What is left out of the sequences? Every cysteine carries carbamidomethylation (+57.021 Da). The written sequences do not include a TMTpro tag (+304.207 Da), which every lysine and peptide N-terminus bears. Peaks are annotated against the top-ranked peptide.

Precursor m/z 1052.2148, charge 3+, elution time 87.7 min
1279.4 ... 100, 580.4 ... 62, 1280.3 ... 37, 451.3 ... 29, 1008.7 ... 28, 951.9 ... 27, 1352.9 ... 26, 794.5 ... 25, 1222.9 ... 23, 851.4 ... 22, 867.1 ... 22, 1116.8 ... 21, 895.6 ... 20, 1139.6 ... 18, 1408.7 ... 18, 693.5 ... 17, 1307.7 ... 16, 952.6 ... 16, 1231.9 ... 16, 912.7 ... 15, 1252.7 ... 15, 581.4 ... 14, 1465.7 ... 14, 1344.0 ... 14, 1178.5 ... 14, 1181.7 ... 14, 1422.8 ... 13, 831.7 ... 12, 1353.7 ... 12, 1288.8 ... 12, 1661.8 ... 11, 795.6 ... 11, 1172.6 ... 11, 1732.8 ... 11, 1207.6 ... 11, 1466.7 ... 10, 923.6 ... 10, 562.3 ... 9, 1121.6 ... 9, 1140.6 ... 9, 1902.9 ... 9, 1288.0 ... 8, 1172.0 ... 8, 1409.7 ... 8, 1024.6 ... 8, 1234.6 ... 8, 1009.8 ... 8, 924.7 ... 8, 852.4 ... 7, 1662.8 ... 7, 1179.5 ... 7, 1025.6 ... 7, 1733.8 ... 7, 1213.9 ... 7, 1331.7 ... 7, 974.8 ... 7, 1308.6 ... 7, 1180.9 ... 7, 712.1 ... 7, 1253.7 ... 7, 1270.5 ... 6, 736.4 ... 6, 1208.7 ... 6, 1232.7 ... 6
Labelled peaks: y1 +K (451.3) | y2 +E (580.4) | y3 +L (693.5) | y4 +T (794.5) | y5 +E (923.6) | y6 +T (1024.6) | y7 +D (1139.6) | y8 +L (1252.7) | y10 +GI (1422.8) | y10++ (712.1) | b4 (736.4) | b5 +D (851.4) | b8 +PTE (1178.5) | b9 +E (1307.7) | b10 +T (1408.7) | b11 +G (1465.7) | b13 +PV (1661.8) | b13++ (831.7) | b14 +A (1732.8) | b14++ (867.1) | b15++ +G (895.6) | b16 +I (1902.9) | b16++ (951.9) | b17++ +L (1008.7) | b19++ +DT (1116.8) | b21++ +ET (1231.9) | b22++ +L (1288.0) | b23++ +E (1352.9) | y2-H2O (562.3) | y7-H2O (1121.6) | y8-H2O (1234.6) | b20-H2O++ (1172.0) | b21-H2O++ (1222.9) | b22-H2O++ (1279.4) | y2 isotope (581.4) | y4 isotope (795.6) | b5 isotope (852.4) | y7 isotope (1140.6) | b8 isotope (1179.5) | b9 isotope (1308.6) | b10 isotope (1409.7) | b11 isotope (1466.7) | b13 isotope (1662.8) | b14 isotope (1733.8)
Proposed peptides:
1. ASWSDPTEETGPVAGILDTETLEK - very high
Mods: only the fixed ones; Elemental formula: C126[13C]14H222N28[15N]4O49; Calculated mass: 3153.6215 Da; Precursor error: +0.4 ppm; Bonds covered: 17 of 23; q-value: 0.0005; Neutral mass: 3153.623 Da; Termini: one end was not made by the enzyme

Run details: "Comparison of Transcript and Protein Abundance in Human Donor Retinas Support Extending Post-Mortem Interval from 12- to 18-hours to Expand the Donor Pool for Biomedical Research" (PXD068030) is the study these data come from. Species of origin: Homo sapiens. Experimental condition: material: retina (macular punch inferior to fovea); mixed in multiplex: post-mortem interval 12 h and 18 h, 7 donors; fraction: high pH fraction 22% acetonitrile. Cleavage enzyme: trypsin. Setup: Orbitrap Eclipse, CID. Low-resolution MS/MS; allow 0.5 m/z on fragment masses.